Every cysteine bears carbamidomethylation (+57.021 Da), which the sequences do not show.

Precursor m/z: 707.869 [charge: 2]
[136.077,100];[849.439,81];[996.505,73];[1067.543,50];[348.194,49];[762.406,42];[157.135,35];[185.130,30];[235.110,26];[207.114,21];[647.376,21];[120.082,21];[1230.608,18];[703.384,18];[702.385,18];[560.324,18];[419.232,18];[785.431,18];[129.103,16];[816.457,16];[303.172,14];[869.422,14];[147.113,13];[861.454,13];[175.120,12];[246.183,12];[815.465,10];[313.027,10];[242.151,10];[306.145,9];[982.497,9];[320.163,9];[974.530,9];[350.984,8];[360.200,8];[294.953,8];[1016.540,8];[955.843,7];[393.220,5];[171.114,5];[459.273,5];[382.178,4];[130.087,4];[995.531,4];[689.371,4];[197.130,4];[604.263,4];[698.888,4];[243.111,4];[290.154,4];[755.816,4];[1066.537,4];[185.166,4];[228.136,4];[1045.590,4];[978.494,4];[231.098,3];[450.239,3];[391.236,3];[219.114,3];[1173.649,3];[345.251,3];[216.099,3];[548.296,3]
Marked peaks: 147.113 (y1 +K) | 246.183 (y2 +V) | 345.251 (y3 +V) | 647.376 (y6 +SSQ) | 762.406 (y7 +N[Deamidated]) | 849.439 (y8 +S) | 996.505 (y9 +F) | 1067.543 (y10 +A) | 1230.608 (y11 +Y) | 185.130 (b2 +AL) | 348.194 (b3 +Y) | 419.232 (b4 +A) | 129.103 (y1-H2O) | 130.087 (y1-NH3) | 978.494 (y9-H2O) | 157.135 (a2) | 391.236 (a4) | 207.114 (YA-CO internal) | 216.099 (SQ internal) | 219.114 (AF internal) | 228.136 (QV internal) | 235.110 (YA internal) | 306.145 (AFS internal) | 382.178 (YAF internal) | 120.082 (imm F) | 136.077 (imm Y)
Top hit: ALYAFSN[Deamidated]SSQVVK, probability 0.98
Intensity explained: 68%
From protein: Aldehyde dehydrogenase family 3 member B1 (ALDH3B1, P43353)
Protein positions: 363-375
Species: Homo sapiens
Order not fixed by the main ion series: A1-L2, S8-Q10

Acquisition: The sample material stems from Homo sapiens. Dissociation method: HCD.